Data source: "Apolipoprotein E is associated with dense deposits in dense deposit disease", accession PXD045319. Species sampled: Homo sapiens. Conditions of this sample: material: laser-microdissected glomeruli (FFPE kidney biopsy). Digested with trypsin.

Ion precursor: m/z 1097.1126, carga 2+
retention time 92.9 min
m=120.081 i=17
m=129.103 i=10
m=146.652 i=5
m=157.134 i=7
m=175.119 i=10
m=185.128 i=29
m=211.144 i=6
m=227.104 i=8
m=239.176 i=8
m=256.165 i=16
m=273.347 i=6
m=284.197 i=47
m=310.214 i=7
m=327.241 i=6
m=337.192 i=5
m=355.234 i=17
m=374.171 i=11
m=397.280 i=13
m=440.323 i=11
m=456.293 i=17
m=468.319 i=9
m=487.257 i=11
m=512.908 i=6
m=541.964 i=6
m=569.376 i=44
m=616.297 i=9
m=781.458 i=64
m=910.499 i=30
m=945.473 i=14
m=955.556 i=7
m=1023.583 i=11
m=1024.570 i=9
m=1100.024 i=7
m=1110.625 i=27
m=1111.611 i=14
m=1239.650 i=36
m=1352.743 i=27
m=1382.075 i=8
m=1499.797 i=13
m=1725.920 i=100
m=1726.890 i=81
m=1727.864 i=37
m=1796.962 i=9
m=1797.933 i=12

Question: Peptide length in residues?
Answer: Residues: 20.

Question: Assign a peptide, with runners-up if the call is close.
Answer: ALVLAPEFLESLEPDLPALR
Probability correct: 99%

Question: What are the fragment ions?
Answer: 175.119 (y1+ +R); 456.293 (y4+ +PAL); 569.376 (y5+ +L); 781.458 (y7+ +PD); 910.499 (y8+ +E); 1023.583 (y9+ +L); 1110.625 (y10+ +S); 1239.650 (y11+ +E); 1352.743 (y12+ +L); 1499.797 (y13+ +F); 1725.920 (y15+ +PE); 1796.962 (y16+ +A); 185.128 (b2+ +AL); 284.197 (b3+ +V); 397.280 (b4+ +L); 468.319 (b5+ +A); 157.134 (a2+); 440.323 (a5+); 211.144 (LP internal); 227.104 (PE internal); 374.171 (PEF internal); 487.257 (PEFL internal); 616.297 (PEFLE internal); 120.081 (immonium F)

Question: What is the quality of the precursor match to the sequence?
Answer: The expected m/z is 1097.1119, making the error +0.6 ppm.

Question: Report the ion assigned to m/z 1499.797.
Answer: m/z 1499.797 = y13+; the last 13 residues (FLESLEPDLPALR), charge 1+.

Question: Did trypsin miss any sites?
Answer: No missed cleavages.

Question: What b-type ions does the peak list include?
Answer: b2, b3, b4 and b5.